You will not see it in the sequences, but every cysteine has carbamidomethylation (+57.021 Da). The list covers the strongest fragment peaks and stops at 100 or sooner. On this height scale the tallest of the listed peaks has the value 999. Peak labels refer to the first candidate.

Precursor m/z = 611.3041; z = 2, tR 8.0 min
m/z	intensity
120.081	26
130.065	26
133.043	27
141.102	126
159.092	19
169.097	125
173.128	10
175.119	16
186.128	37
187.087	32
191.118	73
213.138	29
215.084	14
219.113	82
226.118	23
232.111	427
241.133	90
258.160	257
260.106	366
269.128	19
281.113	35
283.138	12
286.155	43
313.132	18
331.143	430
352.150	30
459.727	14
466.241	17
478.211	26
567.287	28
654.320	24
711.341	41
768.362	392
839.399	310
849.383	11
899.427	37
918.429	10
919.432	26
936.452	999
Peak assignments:
mz,ion
175.12,y1 +R
466.24,y4 +GFS
567.29,y5 +T
654.32,y6 +S
711.34,y7 +G
768.36,y8 +G
839.40,y9 +A
936.45,y10 +P
286.16,b2 +WV
919.43,y10-NH3
459.73,y10-H2O++
258.16,a2
141.10,internal PA-CO
169.10,internal PA
226.12,internal PAG
283.14,internal PAGG
120.08,imm. F
159.09,imm. W
Putative peptide: WVPAGGSTGFSR
ID confidence: 0.99
Modifications: none; Formula: C55H80N16O16; Calculated monoisotopic mass: 1220.5938 Da; Mass error: -0.1 ppm; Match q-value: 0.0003; Stretches of unproven order: W1-V2, G9-S11

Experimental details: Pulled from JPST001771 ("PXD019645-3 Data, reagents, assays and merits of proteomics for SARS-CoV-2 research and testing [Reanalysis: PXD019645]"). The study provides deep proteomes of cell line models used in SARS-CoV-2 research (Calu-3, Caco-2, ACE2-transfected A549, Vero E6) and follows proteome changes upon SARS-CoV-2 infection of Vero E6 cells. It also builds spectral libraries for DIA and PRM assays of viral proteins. The proteins were cleaved with trypsin. Instrument for these spectra: Orbitrap Fusion Lumos.